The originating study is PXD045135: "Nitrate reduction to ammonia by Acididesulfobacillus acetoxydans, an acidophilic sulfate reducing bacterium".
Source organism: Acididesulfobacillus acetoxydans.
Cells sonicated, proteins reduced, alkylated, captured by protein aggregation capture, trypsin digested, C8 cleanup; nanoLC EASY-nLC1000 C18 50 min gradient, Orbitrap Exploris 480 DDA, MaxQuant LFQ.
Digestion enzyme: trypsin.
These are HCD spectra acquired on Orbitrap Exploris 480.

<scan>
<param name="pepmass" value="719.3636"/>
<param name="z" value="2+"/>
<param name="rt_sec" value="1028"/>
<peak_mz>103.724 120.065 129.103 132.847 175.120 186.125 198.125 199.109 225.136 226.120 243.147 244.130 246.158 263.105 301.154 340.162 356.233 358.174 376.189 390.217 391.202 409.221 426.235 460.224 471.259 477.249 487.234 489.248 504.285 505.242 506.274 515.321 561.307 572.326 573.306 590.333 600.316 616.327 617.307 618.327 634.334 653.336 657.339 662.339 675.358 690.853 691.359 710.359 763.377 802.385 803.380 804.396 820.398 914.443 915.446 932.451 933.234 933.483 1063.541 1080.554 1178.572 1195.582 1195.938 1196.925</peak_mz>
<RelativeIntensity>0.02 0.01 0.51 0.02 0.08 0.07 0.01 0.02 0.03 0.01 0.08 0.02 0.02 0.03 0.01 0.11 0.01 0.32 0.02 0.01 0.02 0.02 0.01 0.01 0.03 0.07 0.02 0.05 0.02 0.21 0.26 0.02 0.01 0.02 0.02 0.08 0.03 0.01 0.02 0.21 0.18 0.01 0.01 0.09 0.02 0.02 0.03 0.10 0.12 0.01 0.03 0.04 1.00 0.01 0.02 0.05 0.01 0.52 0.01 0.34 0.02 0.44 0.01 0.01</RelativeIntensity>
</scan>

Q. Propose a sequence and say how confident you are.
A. GGKDFLGEQPYAR, confident, 99%

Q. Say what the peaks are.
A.
y1	175.12
y2	246.16
y3	409.22
y4	506.27
y5	634.33
y6	763.38
y7	820.40
y8	933.48
y9	1080.55
y10	1195.58
y11^2	662.34
y12^2	690.85
b3	243.15
b4	358.17
b5	505.24
b6	618.33
b8	804.40
b9	932.45
y4-17	489.25
y5-17	617.31
y7-18	802.39
y11-18^2	653.34
b3-18	225.14
b3-17	226.12
b4-18	340.16
b5-18	487.23
b6-18	600.32
b6-17^2	301.15
b7-18	657.34
b9-18	914.44
a5	477.25
a6	590.33
parent-18^2	710.36
internal GK	186.13
internal KD	244.13
internal DF	263.11
internal DFL	376.19
internal KDF	391.20
internal QPYA	460.22
internal KDFL	504.29
y12^2 M+1	691.36

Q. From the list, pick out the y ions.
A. y1, y2, y3, y4, y5, y6, y7, y8, y9, y10, y11 and y12.

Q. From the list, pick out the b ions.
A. b3, b4, b5, b6, b8 and b9.